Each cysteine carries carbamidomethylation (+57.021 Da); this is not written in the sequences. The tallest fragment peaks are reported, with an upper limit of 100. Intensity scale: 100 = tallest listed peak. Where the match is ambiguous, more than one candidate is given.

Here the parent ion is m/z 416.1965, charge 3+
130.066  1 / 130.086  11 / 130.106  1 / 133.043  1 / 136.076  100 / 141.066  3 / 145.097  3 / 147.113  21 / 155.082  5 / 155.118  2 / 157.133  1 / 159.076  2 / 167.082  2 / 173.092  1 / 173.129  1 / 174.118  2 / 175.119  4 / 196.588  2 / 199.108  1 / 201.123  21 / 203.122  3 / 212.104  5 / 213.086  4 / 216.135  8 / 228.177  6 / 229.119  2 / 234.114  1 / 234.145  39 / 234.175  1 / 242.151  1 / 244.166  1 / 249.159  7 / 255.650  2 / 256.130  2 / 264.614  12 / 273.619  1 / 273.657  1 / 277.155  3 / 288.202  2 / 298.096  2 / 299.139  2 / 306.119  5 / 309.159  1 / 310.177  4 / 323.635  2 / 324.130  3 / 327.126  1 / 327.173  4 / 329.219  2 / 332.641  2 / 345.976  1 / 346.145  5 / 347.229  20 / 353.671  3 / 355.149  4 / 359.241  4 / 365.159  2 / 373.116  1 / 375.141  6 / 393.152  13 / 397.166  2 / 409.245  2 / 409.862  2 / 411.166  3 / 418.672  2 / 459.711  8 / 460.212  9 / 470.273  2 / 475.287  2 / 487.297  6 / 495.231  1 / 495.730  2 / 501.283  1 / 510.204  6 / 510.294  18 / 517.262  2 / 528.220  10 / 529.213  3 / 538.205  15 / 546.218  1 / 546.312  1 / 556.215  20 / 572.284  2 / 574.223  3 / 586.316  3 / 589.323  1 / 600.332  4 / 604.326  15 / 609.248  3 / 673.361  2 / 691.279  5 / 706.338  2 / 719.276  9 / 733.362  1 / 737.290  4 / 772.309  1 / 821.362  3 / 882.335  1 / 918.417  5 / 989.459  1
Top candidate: EGHSYYYISK 99%
Modifications: none | Chemical formula: C58H79N13O18 | Monoisotopic mass: 1245.5666 Da | Error: +0.9 ppm | Bonds covered: 7 of 9 | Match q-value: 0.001
What each peak is: 147.113 (y1), 234.145 (y2), 347.229 (y3), 174.118 (y3++), 510.294 (y4), 255.650 (y4++), 673.361 (y5), 324.130 (b3), 411.166 (b4), 574.223 (b5), 737.290 (b6), 130.086 (y1-NH3), 216.135 (y2-H2O), 329.219 (y3-H2O), 306.119 (b3-H2O), 393.152 (b4-H2O), 556.215 (b5-H2O), 719.276 (b6-H2O), 882.335 (b7-H2O), 159.076 (a2), 173.129 (int. IS-CO), 201.123 (int. IS), 249.159 (int. YI-CO), 277.155 (int. YI), 136.076 (Y immonium)

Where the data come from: The sample material stems from Equus caballus. Sample conditions: material: spermatozoa (semen pellet). The sample was digested using trypsin. Data were collected with HCD fragmentation on Q Exactive HF.